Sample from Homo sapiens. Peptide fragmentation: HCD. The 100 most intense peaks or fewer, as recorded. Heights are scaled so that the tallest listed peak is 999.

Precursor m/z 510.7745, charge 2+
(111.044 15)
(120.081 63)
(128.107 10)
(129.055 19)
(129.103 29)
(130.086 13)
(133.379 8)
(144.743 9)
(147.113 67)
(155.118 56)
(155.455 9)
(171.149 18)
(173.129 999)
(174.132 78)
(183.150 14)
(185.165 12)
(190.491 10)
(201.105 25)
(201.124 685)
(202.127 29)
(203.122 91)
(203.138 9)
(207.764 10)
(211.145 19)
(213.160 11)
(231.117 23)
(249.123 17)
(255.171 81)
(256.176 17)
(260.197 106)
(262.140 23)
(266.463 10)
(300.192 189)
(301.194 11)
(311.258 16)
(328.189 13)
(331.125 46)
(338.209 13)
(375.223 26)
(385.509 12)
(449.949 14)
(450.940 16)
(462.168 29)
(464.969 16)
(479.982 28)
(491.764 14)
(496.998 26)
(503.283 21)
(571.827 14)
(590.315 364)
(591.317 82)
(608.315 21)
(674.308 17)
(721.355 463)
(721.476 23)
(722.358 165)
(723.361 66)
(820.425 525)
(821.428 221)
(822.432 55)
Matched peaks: 147.113 = y1; 260.197 = y2; 375.223 = y3; 503.283 = y4; 590.315 = y5; 721.355 = y6; 820.425 = y7; 201.124 = b2; 300.192 = b3; 129.103 = y1-18; 130.086 = y1-17; 173.129 = a2; 185.165 = int LV-28; 203.122 = int VM-28; 213.160 = int LV; 231.117 = int VM; 331.125 = int SQD; 462.168 = int MSQD; 174.132 = a2+i; 202.127 = b2+i; 301.194 = b3+i; 591.317 = y5+i; 722.358 = y6+i; 723.361 = y6+2i; 821.428 = y7+i; 822.432 = y7+2i
Interpretation: SLVMSQDIK
P(correct): 99%
Modified residues: none
Elemental formula: C43H77N11O15S
Theoretical neutral mass: 1019.5321 Da
Precursor mass error: +2.3 ppm
Intensity explained: 87%
From protein: ATP-binding cassette sub-family B member 5 (ABCB5, Q2M3G0)
Species: Homo sapiens